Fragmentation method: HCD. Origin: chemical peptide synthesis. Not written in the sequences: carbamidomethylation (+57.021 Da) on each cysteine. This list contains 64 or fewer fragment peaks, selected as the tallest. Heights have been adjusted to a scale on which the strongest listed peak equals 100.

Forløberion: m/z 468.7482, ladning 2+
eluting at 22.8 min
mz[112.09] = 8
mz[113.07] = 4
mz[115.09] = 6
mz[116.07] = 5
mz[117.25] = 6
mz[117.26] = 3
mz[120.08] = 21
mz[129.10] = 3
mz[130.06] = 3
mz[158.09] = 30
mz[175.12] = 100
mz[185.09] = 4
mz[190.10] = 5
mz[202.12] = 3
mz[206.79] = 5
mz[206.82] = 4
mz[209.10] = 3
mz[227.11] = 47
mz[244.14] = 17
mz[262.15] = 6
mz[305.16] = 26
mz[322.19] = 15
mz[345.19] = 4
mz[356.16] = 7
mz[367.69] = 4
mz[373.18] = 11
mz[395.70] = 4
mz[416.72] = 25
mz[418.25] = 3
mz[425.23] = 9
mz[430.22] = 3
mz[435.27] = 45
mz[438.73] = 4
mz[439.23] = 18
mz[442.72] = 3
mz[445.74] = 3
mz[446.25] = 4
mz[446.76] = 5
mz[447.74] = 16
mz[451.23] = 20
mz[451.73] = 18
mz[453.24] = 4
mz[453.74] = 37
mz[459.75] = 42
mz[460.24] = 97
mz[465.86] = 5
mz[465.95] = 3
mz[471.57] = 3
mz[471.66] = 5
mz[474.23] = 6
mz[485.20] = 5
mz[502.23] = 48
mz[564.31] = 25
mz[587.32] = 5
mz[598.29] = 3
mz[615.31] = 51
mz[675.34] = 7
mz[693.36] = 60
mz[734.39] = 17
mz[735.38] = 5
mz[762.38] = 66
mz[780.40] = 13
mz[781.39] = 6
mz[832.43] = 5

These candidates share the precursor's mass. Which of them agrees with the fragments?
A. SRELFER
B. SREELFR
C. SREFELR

The answer is SREELFR, option B. Matched b and y ions: 8 for A, 11 for B and 7 for C.

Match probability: 99%
Fragment ions: 175.12 = y1, 322.19 = y2, 435.27 = y3, 564.31 = y4, 693.36 = y5, 425.23 = y6++, 244.14 = b2, 373.18 = b3, 502.23 = b4, 615.31 = b5, 762.38 = b6, 158.09 = y1-NH3, 305.16 = y2-NH3, 418.25 = y3-NH3, 675.34 = y5-H2O, 832.43 = y6-NH3, 416.72 = y6-NH3++, 227.11 = b2-NH3, 356.16 = b3-NH3, 485.20 = b4-NH3, 345.19 = a3, 474.23 = a4, 734.39 = a6, 459.75 = parent-H2O++, 460.24 = parent-NH3++, 112.09 = immonium R-NH3, 120.08 = immonium F